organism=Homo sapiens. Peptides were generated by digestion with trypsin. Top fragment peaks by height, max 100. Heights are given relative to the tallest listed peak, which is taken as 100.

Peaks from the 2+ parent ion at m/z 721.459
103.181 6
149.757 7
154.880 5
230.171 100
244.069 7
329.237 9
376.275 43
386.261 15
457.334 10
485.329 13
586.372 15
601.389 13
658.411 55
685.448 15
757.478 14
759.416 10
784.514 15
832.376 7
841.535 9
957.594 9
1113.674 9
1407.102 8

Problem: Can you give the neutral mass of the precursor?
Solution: In daltons, 1440.903, from (m/z − 1.00728) × 2.

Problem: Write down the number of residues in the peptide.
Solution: Number of residues: 10.

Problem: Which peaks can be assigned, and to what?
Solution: [(376.28, "y1"), (601.39, "y3"), (658.41, "y4"), (757.48, "y5"), (957.59, "y7"), (1113.67, "y9"), (329.24, "b1"), (386.26, "b2"), (485.33, "b3"), (586.37, "b4"), (685.45, "b5"), (784.51, "b6"), (841.54, "b7"), (457.33, "a3"), (230.17, "intact tag")]

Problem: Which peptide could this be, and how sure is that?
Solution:
1. [TMT6plex]-VGVTVVGPQK[TMT6plex] (confidence 99%)

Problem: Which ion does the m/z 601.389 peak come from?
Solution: The identity of the m/z 601.389 peak is y3: the last 3 residues (PQK), charge 1+.